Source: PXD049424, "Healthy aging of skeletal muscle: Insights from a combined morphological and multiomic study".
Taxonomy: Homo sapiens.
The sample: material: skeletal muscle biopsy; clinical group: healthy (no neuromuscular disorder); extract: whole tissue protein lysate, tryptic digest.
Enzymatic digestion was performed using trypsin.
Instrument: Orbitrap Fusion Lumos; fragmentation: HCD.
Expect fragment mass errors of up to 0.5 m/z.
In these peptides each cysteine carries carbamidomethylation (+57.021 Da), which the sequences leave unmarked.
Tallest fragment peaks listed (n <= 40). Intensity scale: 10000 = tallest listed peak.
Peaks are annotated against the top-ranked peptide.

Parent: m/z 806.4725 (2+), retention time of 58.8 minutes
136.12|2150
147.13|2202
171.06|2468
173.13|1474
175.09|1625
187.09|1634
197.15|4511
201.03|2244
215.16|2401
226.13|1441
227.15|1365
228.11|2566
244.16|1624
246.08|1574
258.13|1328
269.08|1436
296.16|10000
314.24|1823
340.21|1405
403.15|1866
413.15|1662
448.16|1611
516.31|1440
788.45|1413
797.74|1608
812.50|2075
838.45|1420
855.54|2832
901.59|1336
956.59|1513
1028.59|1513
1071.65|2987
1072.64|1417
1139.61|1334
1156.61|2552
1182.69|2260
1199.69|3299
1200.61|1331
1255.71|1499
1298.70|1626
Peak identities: y1 (147.13) | a2 (187.09) | b2-18 (197.15) | b2 (215.16) | y2-18 (228.11) | y2 (246.08) | b3-18 (296.16) | b3 (314.24) | y3 (403.15) | b4 (413.15) | y4 (516.31) | precursor-18^2 (797.74) | y7-17 (838.45) | y7 (855.54) | y8 (956.59) | y9 (1071.65) | y9 isotope (1072.64) | y10-17 (1182.69) | y10 (1199.69) | y10 isotope (1200.61) | y11 (1298.70)
Likeliest peptide: ITVVQDTPEILR[Deamidated]VK
Estimated confidence: 90%
PTMs: citrullination on R12 | Molecular formula: C72H126N18O23 | Monoisotopic mass: 1610.9243 Da | Intensity explained: 62% | Organism: Homo sapiens | Observed mass: 1610.930 Da | Order not shown by the fragments: I1-T2, P8-I10